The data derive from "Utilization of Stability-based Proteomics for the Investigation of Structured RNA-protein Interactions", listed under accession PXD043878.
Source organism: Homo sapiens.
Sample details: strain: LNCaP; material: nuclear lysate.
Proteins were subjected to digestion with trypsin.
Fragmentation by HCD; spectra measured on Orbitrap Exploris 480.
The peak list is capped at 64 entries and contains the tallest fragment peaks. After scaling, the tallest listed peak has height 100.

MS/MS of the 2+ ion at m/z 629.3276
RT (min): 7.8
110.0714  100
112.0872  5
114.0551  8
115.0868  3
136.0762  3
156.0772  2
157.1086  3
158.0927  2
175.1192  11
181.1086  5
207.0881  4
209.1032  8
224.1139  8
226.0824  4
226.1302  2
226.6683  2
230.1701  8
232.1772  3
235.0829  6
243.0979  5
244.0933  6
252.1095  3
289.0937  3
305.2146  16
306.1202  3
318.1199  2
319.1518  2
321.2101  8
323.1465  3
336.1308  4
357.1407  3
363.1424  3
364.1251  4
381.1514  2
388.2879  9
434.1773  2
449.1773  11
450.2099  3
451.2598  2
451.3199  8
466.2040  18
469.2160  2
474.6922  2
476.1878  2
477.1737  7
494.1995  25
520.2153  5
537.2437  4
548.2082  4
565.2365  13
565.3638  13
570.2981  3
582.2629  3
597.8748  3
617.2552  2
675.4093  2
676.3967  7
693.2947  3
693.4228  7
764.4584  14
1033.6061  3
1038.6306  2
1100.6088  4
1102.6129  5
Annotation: 451.32 is y1 +K(tmtpro) | 565.36 is y2 +N | 693.42 is y3 +Q | 764.46 is y4 +A | 451.26 is y5²⁺ +H | 114.06 is b1 +(ac)-A | 243.10 is b2 +E | 357.14 is b3 +N | 494.20 is b4 +H | 565.24 is b5 +A | 693.29 is b6 +Q | 675.41 is y3-H2O | 676.40 is y3-NH3 | 476.19 is b4-H2O | 477.17 is b4-NH3 | 548.21 is b5-NH3 | 466.20 is a4 | 537.24 is a5 | 181.11 is HA-CO internal | 209.10 is HA internal | 224.11 is NH-CO internal | 226.08 is EN-H2O internal | 244.09 is EN internal | 252.11 is NH internal | 323.15 is NHA internal | 363.14 is ENH-H2O internal | 381.15 is ENH internal | 110.07 is Imm-H | 305.21 is whole tag
Best candidate: (ac)-AENHAQNK(tmtpro) (99%)
Modified residues: acetylation on the N-terminus and a TMTpro tag on K8 | Precursor mass error: -2.2 ppm | Backbone bonds with an ion: 7 of 7 | Taxon: Homo sapiens | Neutral mass: 1256.641 Da | Stretches of unproven order: none